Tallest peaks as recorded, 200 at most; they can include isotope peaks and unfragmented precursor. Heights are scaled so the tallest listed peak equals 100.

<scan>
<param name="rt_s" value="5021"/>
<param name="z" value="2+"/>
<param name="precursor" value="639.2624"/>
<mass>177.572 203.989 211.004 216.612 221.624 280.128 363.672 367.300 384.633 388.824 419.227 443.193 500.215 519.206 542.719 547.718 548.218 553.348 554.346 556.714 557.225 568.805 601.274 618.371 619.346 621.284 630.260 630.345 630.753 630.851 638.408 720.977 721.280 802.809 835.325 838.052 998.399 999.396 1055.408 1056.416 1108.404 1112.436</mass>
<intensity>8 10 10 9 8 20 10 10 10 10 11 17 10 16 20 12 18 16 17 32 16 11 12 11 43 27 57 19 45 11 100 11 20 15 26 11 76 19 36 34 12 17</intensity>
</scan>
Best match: RGGDGYDGGYGGF 99%
Formula: C55H72N16O20; Share of listed intensity explained: 52%; Residues the ladder does not order: R1-G5, Y6-D7
Explained peaks:
280.128: y3
443.193: b5
500.215: y5
519.206: b11-H2O²⁺
547.718: b12-H2O²⁺
548.218: b12-NH3²⁺
556.714: b12²⁺
557.225: y6
630.260: precursor-H2O²⁺
630.753: precursor-NH3²⁺
721.280: b7
835.325: b9
998.399: b10
999.396: b10 isotope
1055.408: b11
1056.416: b11 isotope
1112.436: b12

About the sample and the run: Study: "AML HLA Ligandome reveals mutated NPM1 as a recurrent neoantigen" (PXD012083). In terms of species, the sample is from Homo sapiens. Which protease was used? None; the peptides were measured undigested. How were the ions fragmented? By CID.